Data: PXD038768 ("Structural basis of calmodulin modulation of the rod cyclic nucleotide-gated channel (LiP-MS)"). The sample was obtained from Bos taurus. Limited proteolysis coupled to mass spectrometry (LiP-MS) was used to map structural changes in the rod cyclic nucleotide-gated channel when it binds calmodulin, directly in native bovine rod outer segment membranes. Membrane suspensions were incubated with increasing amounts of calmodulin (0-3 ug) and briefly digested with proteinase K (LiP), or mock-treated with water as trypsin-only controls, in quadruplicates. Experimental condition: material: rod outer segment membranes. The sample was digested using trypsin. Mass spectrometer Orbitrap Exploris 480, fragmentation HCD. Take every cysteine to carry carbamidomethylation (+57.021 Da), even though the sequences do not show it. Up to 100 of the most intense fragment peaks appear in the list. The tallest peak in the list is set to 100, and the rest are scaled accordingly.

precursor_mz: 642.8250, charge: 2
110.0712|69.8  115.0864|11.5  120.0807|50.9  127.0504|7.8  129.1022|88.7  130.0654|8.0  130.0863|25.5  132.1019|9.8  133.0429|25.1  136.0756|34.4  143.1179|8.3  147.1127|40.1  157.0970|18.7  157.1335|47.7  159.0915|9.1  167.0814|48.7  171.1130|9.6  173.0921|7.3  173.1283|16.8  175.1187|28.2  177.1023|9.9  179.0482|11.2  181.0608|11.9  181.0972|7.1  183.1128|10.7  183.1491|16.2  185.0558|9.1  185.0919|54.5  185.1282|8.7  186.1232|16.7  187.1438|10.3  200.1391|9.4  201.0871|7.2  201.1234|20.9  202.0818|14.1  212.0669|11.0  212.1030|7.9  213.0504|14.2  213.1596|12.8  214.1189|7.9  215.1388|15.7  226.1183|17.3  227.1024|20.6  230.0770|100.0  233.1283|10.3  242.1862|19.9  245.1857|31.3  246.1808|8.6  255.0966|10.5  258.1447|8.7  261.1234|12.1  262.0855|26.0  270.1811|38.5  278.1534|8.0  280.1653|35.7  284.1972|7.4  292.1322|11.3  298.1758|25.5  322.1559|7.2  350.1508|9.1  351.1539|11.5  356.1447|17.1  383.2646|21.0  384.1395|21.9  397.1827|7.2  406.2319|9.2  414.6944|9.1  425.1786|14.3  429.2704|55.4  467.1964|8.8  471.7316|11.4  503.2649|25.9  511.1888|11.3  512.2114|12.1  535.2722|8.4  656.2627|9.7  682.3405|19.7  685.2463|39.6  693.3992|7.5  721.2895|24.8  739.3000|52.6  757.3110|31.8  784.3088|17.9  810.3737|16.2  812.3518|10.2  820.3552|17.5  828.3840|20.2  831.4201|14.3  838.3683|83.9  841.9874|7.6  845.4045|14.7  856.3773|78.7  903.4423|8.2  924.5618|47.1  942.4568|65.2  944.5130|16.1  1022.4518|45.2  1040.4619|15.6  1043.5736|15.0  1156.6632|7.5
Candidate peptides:
1. GTEHSGSTVPSIL, firm, 99%
Mods: none
Cleavages seen: 7 of 12
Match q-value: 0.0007
Source protein: V-type proton ATPase 116 kDa subunit a 1 (ATP6V0A1, Q29466)
Position in protein: 340-352
Assigned peaks: 110.0712 is immonium H; 132.1019 is y1; 245.1857 is y2; 280.1653 is internal TVP-18; 298.1758 is internal TVP; 397.1827 is a4; 425.1786 is b4; 429.2704 is y4; 512.2114 is b5; 656.2627 is b7; 739.3000 is b8-18; 757.3110 is b8; 828.3840 is a9; 838.3683 is b9-18; 856.3773 is b9; 1022.4518 is b11-18; 1040.4619 is b11